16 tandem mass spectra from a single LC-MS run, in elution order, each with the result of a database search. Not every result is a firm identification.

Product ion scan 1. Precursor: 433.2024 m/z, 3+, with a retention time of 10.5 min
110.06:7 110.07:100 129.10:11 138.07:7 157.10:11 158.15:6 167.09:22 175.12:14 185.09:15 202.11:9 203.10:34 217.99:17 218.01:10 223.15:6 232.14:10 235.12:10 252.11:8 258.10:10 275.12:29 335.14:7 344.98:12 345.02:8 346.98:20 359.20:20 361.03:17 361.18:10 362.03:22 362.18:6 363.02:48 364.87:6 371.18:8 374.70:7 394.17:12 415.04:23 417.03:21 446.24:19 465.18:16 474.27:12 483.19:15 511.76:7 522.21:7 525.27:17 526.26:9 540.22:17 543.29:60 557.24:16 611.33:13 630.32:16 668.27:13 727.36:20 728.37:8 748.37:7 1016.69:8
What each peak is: 175.12 y1 +R | 359.20 y3 +PS | 446.24 y4 +S | 543.29 y5 +P | 630.32 y6 +S | 252.11 b2 +H[Carbamidomethyl]G | 483.19 b5 +SGS | 540.22 b6 +G | 668.27 b7 +Q | 525.27 y5-H2O | 526.26 y5-NH3 | 371.18 y7-NH3++ | 465.18 b5-H2O | 522.21 b6-H2O | 167.09 a1 | 157.10 internal SP-CO | 185.09 internal SP | 110.07 imm. H
Putative peptide: H[Carbamidomethyl]GSGSGQSPSPSR [0.50]; else [Carbamidomethyl]-HGSGSGQSPSPSR [0.25]; else other [0.25]
The peaks do not settle the modification site.

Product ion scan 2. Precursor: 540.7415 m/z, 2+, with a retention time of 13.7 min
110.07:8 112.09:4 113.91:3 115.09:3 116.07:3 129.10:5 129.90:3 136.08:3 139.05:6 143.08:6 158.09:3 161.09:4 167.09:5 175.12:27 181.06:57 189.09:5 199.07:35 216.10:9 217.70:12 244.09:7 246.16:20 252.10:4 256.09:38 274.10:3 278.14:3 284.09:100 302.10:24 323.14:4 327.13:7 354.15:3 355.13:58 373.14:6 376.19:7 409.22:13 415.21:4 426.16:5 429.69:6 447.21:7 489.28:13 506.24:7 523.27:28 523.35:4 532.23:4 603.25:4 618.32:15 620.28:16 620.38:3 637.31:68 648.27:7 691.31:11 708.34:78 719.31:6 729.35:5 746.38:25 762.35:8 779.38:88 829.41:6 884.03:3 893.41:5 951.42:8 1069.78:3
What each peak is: 175.12 y1 +R | 246.16 y2 +A | 409.22 y3 +Y | 523.27 y4 +N | 637.31 y5 +N | 708.34 y6 +A | 779.38 y7 +A | 951.42 y8 +D[Carbamidomethyl] | 302.10 b2 +ED[Carbamidomethyl] | 373.14 b3 +A | 158.09 y1-NH3 | 620.28 y5-NH3 | 691.31 y6-NH3 | 762.35 y7-NH3 | 284.09 b2-H2O | 355.13 b3-H2O | 426.16 b4-H2O | 274.10 a2 | 115.09 internal AA-CO | 143.08 internal AA | 216.10 internal D[Carbamidomethyl]A-CO | 244.09 internal D[Carbamidomethyl]A | 112.09 imm. R-NH3 | 136.08 imm. Y
Putative peptide: ED[Carbamidomethyl]AANNYAR [0.65]; else E[Carbamidomethyl]DAANNYAR [0.05]; else other [0.30]
The peaks do not settle the modification site.

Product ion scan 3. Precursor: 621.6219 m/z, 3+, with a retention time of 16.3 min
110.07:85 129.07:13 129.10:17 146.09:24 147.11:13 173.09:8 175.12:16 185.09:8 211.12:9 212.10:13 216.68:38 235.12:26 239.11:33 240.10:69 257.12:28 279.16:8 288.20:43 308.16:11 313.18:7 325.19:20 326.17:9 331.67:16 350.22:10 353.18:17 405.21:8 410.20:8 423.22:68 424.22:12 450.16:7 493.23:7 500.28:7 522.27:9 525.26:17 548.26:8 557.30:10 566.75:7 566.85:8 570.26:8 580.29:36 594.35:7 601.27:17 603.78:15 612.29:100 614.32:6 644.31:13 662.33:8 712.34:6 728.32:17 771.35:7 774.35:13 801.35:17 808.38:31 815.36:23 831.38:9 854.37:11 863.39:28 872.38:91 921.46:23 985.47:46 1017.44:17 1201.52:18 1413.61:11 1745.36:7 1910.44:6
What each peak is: 175.12 y1 +R | 288.20 y2 +L | 500.28 y4 +PD | 614.32 y5 +N | 774.35 y6 +C[Carbamidomethyl] | 1017.44 y8 +GE[Carbamidomethyl] | 1201.52 y10 +PS | 601.27 y10++ | 1413.61 y12 +PD | 771.35 y13++ +K | 863.39 y15++ +PS | 235.12 b2 +HP | 662.33 b6 | 331.67 b6++ | 644.31 b6-H2O | 313.18 internal PSK | 326.17 internal PDL | 525.26 internal PSKPD | 110.07 imm. H
Putative peptide: HPSKPDPSGE[Carbamidomethyl]C[Carbamidomethyl]NPDLR [0.60]; else HPSKPDPSGEC[Carbamidomethyl]NPD[Carbamidomethyl]LR [0.15]; else other [0.25]
The peaks do not settle the modification site.

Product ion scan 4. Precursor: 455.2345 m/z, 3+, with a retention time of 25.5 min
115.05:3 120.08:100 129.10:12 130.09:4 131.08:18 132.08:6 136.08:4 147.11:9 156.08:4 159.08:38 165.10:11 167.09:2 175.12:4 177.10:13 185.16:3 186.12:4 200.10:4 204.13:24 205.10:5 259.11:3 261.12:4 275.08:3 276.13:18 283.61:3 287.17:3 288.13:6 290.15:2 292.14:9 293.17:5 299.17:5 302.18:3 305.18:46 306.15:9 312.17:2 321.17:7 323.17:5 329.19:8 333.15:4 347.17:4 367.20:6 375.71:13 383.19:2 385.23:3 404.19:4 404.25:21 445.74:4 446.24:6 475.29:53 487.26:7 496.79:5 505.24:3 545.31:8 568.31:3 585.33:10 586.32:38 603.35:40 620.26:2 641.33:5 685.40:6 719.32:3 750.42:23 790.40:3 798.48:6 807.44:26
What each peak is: 175.12 y1 +R | 329.19 y3 +PG | 165.10 y3++ | 487.26 y5 +GT | 586.32 y6 +V | 685.40 y7 +V | 798.48 y8 +I | 496.79 y9++ +H[Carbamidomethyl] | 545.31 y10++ +P | 275.08 b2 +NC[Carbamidomethyl] | 283.61 b4++ +PH[Carbamidomethyl] | 312.17 y3-NH3 | 568.31 y6-H2O
Putative peptide: NC[Carbamidomethyl]PH[Carbamidomethyl]IVVGTPGR [0.40]; else other [0.60]

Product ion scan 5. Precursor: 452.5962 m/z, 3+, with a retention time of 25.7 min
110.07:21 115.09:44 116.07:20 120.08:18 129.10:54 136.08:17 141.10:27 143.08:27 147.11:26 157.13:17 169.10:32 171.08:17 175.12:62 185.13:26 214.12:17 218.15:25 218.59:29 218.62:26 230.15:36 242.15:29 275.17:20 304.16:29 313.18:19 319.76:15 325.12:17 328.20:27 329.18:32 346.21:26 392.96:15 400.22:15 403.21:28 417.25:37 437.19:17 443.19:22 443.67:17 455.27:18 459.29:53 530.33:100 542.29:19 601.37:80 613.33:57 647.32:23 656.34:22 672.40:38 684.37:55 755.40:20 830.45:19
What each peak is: 147.11 y1 +K | 218.15 y2 +A | 346.21 y3 +Q | 459.29 y4 +L | 230.15 y4++ | 530.33 y5 +A | 601.37 y6 +A | 672.40 y7 +A | 400.22 b3 +[Carbamidomethyl]-VDK | 542.29 b5 +AA | 613.33 b6 +A | 684.37 b7 +A | 755.40 b8 +A | 329.18 y3-NH3 | 328.20 y7-NH3++ | 129.10 a1 | 115.09 internal AA-CO | 143.08 internal AA | 157.13 internal AL-CO | 185.13 internal AL | 214.12 internal AAA | 242.15 internal LQ | 313.18 internal ALQ
Putative peptide: [Carbamidomethyl]-VDKAAAAAAALQAK [0.35]; else VDK[Carbamidomethyl]AAAAAAALQAK [0.20]; else VD[Carbamidomethyl]KAAAAAAALQAK [0.15]; else other [0.30]
The peaks do not settle the modification site.

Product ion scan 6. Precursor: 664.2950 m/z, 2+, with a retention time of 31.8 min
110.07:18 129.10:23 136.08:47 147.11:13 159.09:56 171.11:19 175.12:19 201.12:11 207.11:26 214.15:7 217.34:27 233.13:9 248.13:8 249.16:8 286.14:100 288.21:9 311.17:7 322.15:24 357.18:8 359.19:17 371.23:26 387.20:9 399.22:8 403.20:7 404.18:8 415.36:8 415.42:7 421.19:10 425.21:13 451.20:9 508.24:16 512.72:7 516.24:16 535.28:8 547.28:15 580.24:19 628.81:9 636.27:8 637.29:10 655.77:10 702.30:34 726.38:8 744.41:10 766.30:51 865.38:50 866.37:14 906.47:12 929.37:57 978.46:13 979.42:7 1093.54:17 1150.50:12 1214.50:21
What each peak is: 175.12 y1 +R | 322.15 y2 +M[Oxidation] | 451.20 y3 +E | 580.24 y4 +E | 766.30 y5 +E[Carbamidomethyl] | 929.37 y6 +Y | 1214.50 y9 +GDL | 171.11 b2 +LG | 286.14 b3 +D | 399.22 b4 +L | 387.20 y3-CH4SO | 516.24 y4-CH4SO | 702.30 y5-CH4SO | 978.46 y7-CH4SO | 512.72 y7-H2O++ | 1150.50 y9-CH4SO | 371.23 a4 | 136.08 imm. Y
Putative peptide: LGDLYE[Carbamidomethyl]EEM[Oxidation]R [0.75]; else other [0.25]

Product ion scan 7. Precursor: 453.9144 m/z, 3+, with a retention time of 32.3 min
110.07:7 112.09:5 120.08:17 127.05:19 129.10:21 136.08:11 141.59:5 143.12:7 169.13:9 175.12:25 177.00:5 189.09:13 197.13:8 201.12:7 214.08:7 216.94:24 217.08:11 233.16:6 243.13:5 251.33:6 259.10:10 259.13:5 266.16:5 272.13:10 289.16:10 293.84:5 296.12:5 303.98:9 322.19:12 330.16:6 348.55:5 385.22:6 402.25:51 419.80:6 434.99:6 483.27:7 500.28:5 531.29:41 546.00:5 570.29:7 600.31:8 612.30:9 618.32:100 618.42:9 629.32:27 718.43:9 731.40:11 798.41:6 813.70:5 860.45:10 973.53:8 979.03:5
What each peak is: 175.12 y1 +R | 289.16 y2 +N | 402.25 y3 +L | 531.29 y4 +E | 618.32 y5 +S | 731.40 y6 +I | 860.45 y7 +E | 973.53 y8 +I | 259.10 b2 +[Carbamidomethyl]-NS | 500.28 b4 +KI | 629.32 b5 +E | 272.13 y2-NH3 | 385.22 y3-NH3 | 600.31 y5-H2O | 612.30 b5-NH3 | 189.09 internal SE-CO | 201.12 internal IS | 217.08 internal SE | 243.13 internal IE | 112.09 imm. R-NH3
Putative peptide: [Carbamidomethyl]-NSKIEISELNR [0.65]; else other [0.35]

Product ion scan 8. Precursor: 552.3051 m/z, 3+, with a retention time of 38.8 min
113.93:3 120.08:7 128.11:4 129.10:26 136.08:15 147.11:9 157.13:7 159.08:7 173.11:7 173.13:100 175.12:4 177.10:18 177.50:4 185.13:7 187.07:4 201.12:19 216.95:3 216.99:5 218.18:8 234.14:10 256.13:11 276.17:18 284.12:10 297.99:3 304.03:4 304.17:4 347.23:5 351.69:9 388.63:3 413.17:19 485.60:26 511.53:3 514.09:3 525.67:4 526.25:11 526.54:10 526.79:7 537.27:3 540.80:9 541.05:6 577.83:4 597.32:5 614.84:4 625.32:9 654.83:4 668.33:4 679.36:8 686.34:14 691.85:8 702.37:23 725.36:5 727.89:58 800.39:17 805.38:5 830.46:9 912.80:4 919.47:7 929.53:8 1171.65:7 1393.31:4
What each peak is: 147.11 y1 +K | 234.14 y2 +S | 347.23 y3 +L | 702.37 y6 +PEE | 351.69 y6++ | 830.46 y7 +K | 929.53 y8 +V | 1171.65 y10 +EL | 679.36 y11++ +E[Carbamidomethyl] | 727.89 y12++ +P | 485.60 y12+++ | 201.12 b2 +TV | 654.83 b11++ | 129.10 y1-H2O | 173.13 a2 | 256.13 internal PE[Carbamidomethyl]-CO | 284.12 internal PE[Carbamidomethyl] | 413.17 internal PE[Carbamidomethyl]E | 526.25 internal PE[Carbamidomethyl]EL | 625.32 internal PE[Carbamidomethyl]ELV
Putative peptide: TVPE[Carbamidomethyl]ELVKPEELSK [0.45]; else TVPEE[Carbamidomethyl]LVKPEELSK [0.30]; else other [0.25]
The peaks do not settle the modification site.

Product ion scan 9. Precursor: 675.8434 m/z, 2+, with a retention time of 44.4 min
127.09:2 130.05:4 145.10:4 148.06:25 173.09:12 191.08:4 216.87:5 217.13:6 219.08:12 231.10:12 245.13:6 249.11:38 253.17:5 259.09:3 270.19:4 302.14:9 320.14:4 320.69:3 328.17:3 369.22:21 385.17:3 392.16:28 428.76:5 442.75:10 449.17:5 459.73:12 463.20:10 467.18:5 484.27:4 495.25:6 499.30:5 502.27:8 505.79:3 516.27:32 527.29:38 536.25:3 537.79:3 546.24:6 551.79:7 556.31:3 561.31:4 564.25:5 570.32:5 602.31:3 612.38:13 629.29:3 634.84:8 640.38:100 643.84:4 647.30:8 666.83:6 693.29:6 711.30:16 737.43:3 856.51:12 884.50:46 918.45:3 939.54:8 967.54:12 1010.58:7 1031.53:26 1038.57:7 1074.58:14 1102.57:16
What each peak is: 148.06 y1 +E | 249.11 y2 +T | 467.18 y4 +M[Oxidation]A | 711.30 y6 +PF | 270.19 b2 +IR | 527.29 b4 +QE | 640.38 b5 +L | 320.69 b5++ | 737.43 b6 +P | 369.22 b6++ | 884.50 b7 +F | 442.75 b7++ | 1031.53 b8 +M[Oxidation] | 516.27 b8++ | 1102.57 b9 +A | 551.79 b9++ | 602.31 b10++ +T | 130.05 y1-H2O | 231.10 y2-H2O | 302.14 y3-H2O | 449.17 y4-H2O | 647.30 y6-CH4SO | 693.29 y6-H2O | 253.17 b2-NH3 | 967.54 b8-CH4SO | 1038.57 b9-CH4SO | 499.30 a4 | 612.38 a5 | 856.51 a7 | 1074.58 a9 | 643.84 prec-CH4SO++ | 666.83 prec-H2O++ | 145.10 internal AT-CO | 173.09 internal AT | 191.08 internal M[Oxidation]A-CO | 217.13 internal PF-CO | 219.08 internal M[Oxidation]A | 245.13 internal PF | 392.16 internal PFM[Oxidation] | 463.20 internal PFM[Oxidation]A | 564.25 internal PFM[Oxidation]AT
Putative peptide: IRQELPFM[Oxidation]ATE [0.99]

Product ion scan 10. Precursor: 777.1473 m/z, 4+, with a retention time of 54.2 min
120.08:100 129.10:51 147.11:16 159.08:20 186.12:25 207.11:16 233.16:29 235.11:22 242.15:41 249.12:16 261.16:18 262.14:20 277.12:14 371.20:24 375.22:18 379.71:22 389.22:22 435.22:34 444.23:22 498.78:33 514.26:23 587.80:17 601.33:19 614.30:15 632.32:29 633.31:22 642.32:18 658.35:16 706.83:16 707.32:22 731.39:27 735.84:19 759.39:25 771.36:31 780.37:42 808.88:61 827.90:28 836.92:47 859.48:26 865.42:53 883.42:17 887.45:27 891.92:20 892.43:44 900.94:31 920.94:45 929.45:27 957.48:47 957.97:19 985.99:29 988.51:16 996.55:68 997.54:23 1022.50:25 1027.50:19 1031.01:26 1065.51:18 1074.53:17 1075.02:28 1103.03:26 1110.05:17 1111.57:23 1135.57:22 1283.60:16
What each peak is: 147.11 y1 +K | 262.14 y2 +D | 375.22 y3 +L | 632.32 y5 +EQ | 731.39 y6 +V | 859.48 y7 +K | 996.55 y8 +H | 498.78 y8++ | 1111.57 y9 +D | 371.20 y9+++ | 1283.60 y11 +GD | 642.32 y11++ | 706.83 y12++ +E | 780.37 y13++ +F | 836.92 y14++ +L | 900.94 y15++ +Q | 957.48 y16++ +L | 1031.01 y17++ +F | 1074.53 y18++ +S | 1110.05 y19++ +A | 601.33 b6 | 658.35 b7 +G | 759.39 b8 +T | 887.45 b9 +Q | 444.23 b9++ | 129.10 y1-H2O | 633.31 y11-H2O++ | 771.36 y13-H2O++ | 827.90 y14-H2O++ | 891.92 y15-H2O++ | 892.43 y15-NH3++ | 1022.50 y17-NH3++ | 435.22 b9-H2O++ | 1027.50 b11-H2O | 514.26 b11-H2O++ | 587.80 b12-H2O++ | 186.12 a2 | 159.08 internal GT | 207.11 internal SF-CO | 233.16 internal FL-CO | 235.11 internal SF | 242.15 internal LQ | 249.12 internal FE-CO | 261.16 internal FL | 277.12 internal FE | 389.22 internal FLQ | 120.08 imm. F
Putative peptide: [Carbamidomethyl]-GVKGTTGTQASFLQLFEGDDHKVEQLDK [0.40]; else GVK[Carbamidomethyl]GTTGTQASFLQLFEGDDHKVEQLDK [0.30]; else other [0.30]
The peaks do not settle the modification site.

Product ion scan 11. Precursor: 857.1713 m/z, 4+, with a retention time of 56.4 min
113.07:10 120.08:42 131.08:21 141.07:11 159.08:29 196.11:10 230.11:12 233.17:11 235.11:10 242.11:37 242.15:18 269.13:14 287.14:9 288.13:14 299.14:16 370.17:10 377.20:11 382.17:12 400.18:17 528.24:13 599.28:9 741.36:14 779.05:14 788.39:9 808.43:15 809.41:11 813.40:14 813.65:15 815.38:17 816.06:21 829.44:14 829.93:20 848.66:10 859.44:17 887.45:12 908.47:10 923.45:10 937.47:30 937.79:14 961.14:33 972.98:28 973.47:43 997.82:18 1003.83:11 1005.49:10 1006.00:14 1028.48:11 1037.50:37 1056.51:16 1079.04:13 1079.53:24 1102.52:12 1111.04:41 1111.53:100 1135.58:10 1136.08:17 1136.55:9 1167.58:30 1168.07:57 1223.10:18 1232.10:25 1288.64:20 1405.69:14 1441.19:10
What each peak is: 377.20 y3 +TEK | 808.43 y6 +K[Carbamidomethyl]M[Oxidation]V | 923.45 y7 +D | 829.44 y13++ | 972.98 y16++ +GDD | 1037.50 y17++ +E | 1111.04 y18++ +F | 1167.58 y19++ +L | 159.08 b2 +GT | 1028.48 y17-H2O++ | 1079.04 y18-CH4SO++ | 1102.52 y18-NH3++ | 1223.10 y20-NH3++ | 141.07 b2-H2O | 242.11 b3-H2O | 299.14 b4-H2O | 400.18 b5-H2O | 528.24 b6-H2O | 599.28 b7-H2O | 131.08 a2 | 269.13 internal GTQ-H2O | 287.14 internal GTQ | 120.08 imm. F | 973.47 y16++ iso1 | 1111.53 y18++ iso1
Putative peptide: GTTGTQASFLQLFEGDDHKVEQLDK[Carbamidomethyl]M[Oxidation]VTEK [0.35]; else other [0.65]

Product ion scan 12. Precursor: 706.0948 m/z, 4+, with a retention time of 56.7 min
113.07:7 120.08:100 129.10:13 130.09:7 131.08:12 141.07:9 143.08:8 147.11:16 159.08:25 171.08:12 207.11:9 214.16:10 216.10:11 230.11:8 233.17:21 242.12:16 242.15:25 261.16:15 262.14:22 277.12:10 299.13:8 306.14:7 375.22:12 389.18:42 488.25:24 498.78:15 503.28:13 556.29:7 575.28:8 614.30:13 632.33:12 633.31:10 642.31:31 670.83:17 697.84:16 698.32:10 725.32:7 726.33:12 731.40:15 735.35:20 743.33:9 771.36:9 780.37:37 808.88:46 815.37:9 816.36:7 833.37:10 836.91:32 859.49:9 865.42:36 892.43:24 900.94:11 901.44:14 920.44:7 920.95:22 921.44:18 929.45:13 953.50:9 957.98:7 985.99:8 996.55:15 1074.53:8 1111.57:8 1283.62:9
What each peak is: 147.11 y1 +K | 262.14 y2 +D | 375.22 y3 +L | 503.28 y4 +Q | 632.33 y5 +E | 731.40 y6 +V | 859.49 y7 +K | 996.55 y8 +H | 498.78 y8++ | 1111.57 y9 +D | 556.29 y9++ | 1283.62 y10 +D[Carbamidomethyl] | 642.31 y10++ | 670.83 y11++ +G | 735.35 y12++ +E | 808.88 y13++ +F | 865.42 y14++ +L | 929.45 y15++ +Q | 985.99 y16++ +L | 159.08 b2 +GT | 892.43 b24+++ | 129.10 y1-H2O | 130.09 y1-NH3 | 633.31 y10-H2O++ | 920.95 y15-NH3++ | 141.07 b2-H2O | 242.12 b3-H2O | 299.13 b4-H2O | 833.37 b9-H2O | 1074.53 b11-H2O | 131.08 a2 | 214.16 internal LQ-CO | 230.11 internal TQ | 233.17 internal FL-CO | 242.15 internal LQ | 261.16 internal FL | 277.12 internal FE | 306.14 internal ASF | 120.08 imm. F
Putative peptide: GTTGTQASFLQLFEGD[Carbamidomethyl]DHKVEQLDK [0.30]; else GTTGTQASFLQLFE[Carbamidomethyl]GDDHKVEQLDK [0.10]; else other [0.60]
The peaks do not settle the modification site.

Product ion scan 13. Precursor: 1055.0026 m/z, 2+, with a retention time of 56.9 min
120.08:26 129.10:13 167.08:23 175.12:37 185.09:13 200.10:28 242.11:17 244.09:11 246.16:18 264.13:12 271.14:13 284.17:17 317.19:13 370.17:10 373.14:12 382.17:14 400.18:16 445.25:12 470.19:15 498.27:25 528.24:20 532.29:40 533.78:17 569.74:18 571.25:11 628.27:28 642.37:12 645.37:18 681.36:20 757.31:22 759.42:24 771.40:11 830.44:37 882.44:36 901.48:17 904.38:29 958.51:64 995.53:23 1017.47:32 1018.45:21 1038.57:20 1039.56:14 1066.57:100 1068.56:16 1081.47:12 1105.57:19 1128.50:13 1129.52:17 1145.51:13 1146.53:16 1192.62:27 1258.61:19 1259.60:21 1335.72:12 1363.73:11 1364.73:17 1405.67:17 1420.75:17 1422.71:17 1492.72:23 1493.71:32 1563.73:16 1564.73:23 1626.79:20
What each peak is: 284.17 y2 +HK | 571.25 y4 +D[Carbamidomethyl]D | 628.27 y5 +G | 757.31 y6 +E | 904.38 y7 +F | 1017.47 y8 +L | 1145.51 y9 +Q | 1258.61 y10 +L | 1405.67 y11 +F | 1492.72 y12 +S | 1563.73 y13 +A | 129.10 y1-H2O | 382.17 y3-NH3 | 1128.50 y9-NH3 | 242.11 b3-H2O | 400.18 b5-H2O | 528.24 b6-H2O | 120.08 imm. F | 1259.60 y10 iso1 | 1493.71 y12 iso1 | 1564.73 y13 iso1
Putative peptide: GTTGTQASFLQLFEGD[Carbamidomethyl]DHK [0.40]; else GTTGTQASFLQLFEGDD[Carbamidomethyl]HK [0.30]; else other [0.30]
The peaks do not settle the modification site.

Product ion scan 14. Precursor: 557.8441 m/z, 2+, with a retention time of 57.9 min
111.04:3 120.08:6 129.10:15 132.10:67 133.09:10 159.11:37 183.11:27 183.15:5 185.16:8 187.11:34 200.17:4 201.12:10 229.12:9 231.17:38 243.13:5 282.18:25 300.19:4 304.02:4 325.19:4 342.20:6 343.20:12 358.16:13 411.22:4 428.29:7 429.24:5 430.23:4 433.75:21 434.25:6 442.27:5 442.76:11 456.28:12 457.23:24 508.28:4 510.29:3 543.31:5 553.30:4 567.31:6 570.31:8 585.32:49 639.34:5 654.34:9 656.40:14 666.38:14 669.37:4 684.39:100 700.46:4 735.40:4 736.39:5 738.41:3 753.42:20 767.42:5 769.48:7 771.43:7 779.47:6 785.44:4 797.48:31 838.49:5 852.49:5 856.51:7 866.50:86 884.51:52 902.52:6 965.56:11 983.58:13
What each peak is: 132.10 y1 +L | 231.17 y2 +V | 343.20 b3 +KVD | 456.28 b4 +I | 585.32 b5 +E | 684.39 b6 +V | 797.48 b7 +L | 884.51 b8 +S | 442.76 b8++ | 983.58 b9 +V | 300.19 y3-H2O | 325.19 b3-H2O | 567.31 b5-H2O | 666.38 b6-H2O | 779.47 b7-H2O | 866.50 b8-H2O | 433.75 b8-H2O++ | 434.25 b8-NH3++ | 965.56 b9-H2O | 200.17 a2 | 428.29 a4 | 656.40 a6 | 769.48 a7 | 159.11 internal SV-CO | 183.11 internal LS-H2O | 187.11 internal SV | 201.12 internal LS | 229.12 internal DI | 243.13 internal IE | 342.20 internal IEV | 358.16 internal DIE | 429.24 internal EVLS | 457.23 internal VDIE
Putative peptide: KVDIEVLSVL [0.99]

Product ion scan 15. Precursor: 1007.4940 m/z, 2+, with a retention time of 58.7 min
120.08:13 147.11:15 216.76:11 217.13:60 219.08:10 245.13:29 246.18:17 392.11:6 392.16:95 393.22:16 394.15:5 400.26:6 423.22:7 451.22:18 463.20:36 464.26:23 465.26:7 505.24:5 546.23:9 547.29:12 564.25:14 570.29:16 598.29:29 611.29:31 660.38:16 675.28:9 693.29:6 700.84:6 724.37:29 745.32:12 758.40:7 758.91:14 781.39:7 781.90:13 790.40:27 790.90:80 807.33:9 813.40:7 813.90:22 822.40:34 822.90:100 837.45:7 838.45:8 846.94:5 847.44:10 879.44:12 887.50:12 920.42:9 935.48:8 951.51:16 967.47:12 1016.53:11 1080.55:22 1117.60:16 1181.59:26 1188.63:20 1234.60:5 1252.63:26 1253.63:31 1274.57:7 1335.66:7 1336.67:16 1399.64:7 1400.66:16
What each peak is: 147.11 y1 +K | 246.18 y2 +V | 611.29 y5 +M[Dioxidation]AM | 724.37 y6 +I | 837.45 y7 +I | 951.51 y8 +N | 1080.55 y9 +E | 1181.59 y10 +T | 1252.63 y11 +A | 1399.64 y12 +M[Oxidation] | 822.40 y14++ +PF | 1234.60 y11-H2O | 1335.66 y12-CH4SO | 790.40 y14-CH4SO++ | 813.40 y14-H2O++ | 813.90 y14-NH3++ | 451.22 b4-NH3 | 598.29 b5-NH3 | 745.32 b6-NH3 | 392.16 internal PFM[Oxidation] | 463.20 internal PFM[Oxidation]A | 564.25 internal PFM[Oxidation]AT | 693.29 internal PFM[Oxidation]ATE | 120.08 imm. F | 1253.63 y11 iso1
Putative peptide: QELPFM[Oxidation]ATENIIM[Dioxidation]AMVK [0.50]; else QELPFM[Oxidation]ATENIIMAM[Dioxidation]VK [0.40]
The peaks do not settle the modification site.

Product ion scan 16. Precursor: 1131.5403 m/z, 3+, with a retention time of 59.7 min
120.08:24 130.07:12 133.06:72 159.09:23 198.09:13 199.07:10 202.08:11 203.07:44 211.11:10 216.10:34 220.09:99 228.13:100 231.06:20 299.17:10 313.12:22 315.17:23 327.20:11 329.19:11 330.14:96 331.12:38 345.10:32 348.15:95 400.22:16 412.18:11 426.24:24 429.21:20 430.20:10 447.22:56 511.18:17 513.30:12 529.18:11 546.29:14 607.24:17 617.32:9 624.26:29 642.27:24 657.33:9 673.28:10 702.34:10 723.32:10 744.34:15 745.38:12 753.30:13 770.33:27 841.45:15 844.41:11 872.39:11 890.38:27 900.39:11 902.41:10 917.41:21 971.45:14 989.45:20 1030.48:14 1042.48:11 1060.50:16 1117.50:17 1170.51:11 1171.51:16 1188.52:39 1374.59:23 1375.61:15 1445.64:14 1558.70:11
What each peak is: 133.06 y1 +N | 220.09 y2 +S | 348.15 y3 +Q | 447.22 y4 +V | 546.29 y5 +V | 617.32 y6 +A | 745.38 y7 +Q | 231.06 b2 +DD | 345.10 b3 +N | 529.18 b5 +PS | 642.27 b6 +L | 770.33 b7 +Q | 917.41 b8 +F | 1188.52 b11 +EAA | 1374.59 b12 +W | 1445.64 b13 +A | 1558.70 b14 +L | 202.08 y2-H2O | 330.14 y3-H2O | 331.12 y3-NH3 | 429.21 y4-H2O | 430.20 y4-NH3 | 511.18 b5-H2O | 624.26 b6-H2O | 753.30 b7-NH3 | 900.39 b8-NH3 | 1170.51 b11-H2O | 203.07 a2 | 198.09 internal TN-H2O | 216.10 internal TN | 228.13 internal NI | 299.17 internal NIA | 315.17 internal VQS | 327.20 internal VVQ | 400.22 internal ALTN | 426.24 internal PSLQ | 702.34 internal PSLQFE | 120.08 imm. F | 159.09 imm. W
Putative peptide: DDNPSLQFEAAWALTNIASGTSEQTQAVVQSN [0.99]

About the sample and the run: The biological source of the sample is Homo sapiens. Digestion of the proteins employed trypsin. Instrument and fragmentation method: Q Exactive, HCD.